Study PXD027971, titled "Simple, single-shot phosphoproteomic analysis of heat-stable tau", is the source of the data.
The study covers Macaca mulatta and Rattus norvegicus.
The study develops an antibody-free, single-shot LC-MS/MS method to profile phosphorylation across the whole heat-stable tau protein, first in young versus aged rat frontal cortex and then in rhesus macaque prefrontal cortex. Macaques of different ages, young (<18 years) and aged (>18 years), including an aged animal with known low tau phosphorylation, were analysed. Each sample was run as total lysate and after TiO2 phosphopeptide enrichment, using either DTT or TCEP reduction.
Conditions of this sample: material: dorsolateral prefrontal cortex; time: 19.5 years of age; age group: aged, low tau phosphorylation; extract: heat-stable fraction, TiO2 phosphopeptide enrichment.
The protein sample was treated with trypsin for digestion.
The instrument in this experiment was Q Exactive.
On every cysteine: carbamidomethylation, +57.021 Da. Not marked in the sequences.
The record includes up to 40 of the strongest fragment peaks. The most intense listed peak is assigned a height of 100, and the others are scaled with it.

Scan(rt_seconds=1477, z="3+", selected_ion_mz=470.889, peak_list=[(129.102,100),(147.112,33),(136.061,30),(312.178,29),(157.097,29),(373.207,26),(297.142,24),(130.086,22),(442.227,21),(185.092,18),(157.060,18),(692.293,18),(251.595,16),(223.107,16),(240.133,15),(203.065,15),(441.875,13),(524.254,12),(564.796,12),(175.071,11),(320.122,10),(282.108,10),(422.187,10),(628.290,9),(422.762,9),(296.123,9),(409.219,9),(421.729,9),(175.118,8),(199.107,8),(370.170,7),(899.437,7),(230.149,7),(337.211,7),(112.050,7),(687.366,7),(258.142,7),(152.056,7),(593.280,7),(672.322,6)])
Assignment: SPTKEEAKS[+79.9663]PEK [99%]
Calculated monoisotopic mass: 1409.6439 Da
Explained intensity: 49%
Cleavages seen: 5 of 11
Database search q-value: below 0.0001
Peak assignments: 129.102 y1-H2O; 130.086 y1-NH3; 147.112 y1; 157.097 a2; 185.092 b2; 199.107 b4-NH3++; 258.142 a3; 370.170 y6++; 373.207 y3; 441.875 y11+++; 442.227 y4-H3PO4; 564.796 y10-H3PO4++; 672.322 b6; 899.437 y8-H3PO4